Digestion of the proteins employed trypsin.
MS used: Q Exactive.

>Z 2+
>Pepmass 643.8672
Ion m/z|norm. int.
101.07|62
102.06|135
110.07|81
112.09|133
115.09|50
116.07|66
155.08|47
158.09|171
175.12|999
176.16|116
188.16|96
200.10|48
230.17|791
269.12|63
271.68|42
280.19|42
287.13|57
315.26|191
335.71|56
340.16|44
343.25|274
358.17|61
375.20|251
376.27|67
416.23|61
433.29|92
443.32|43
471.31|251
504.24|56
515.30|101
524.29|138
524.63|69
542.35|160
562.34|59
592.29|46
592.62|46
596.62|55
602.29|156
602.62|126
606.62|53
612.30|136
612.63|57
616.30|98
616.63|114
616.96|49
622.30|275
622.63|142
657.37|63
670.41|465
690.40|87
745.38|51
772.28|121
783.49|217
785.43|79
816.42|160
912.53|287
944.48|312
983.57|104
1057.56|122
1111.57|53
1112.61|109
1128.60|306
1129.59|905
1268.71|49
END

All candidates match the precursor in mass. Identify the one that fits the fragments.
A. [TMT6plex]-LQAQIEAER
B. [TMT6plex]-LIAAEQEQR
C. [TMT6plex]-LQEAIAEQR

Answer: A ([TMT6plex]-LQAQIEAER).

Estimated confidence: 99%
Identified fragments: y1 at 175.12 | y3 at 375.20 | y4 at 504.24 | y6 at 745.38 | y7 at 816.42 | y8 at 944.48 | b1 at 343.25 | b2 at 471.31 | b3 at 542.35 | b4 at 670.41 | b5 at 783.49 | b6 at 912.53 | b7 at 983.57 | b8 at 1112.61 | y1-NH3 at 158.09 | y2-NH3 at 287.13 | y3-NH3 at 358.17 | a1 at 315.26 | a2 at 443.32 | QA internal at 200.10 | imm(Q) at 101.07 | imm(E) at 102.06 | imm(R-NH3) at 112.09 | whole tag at 230.17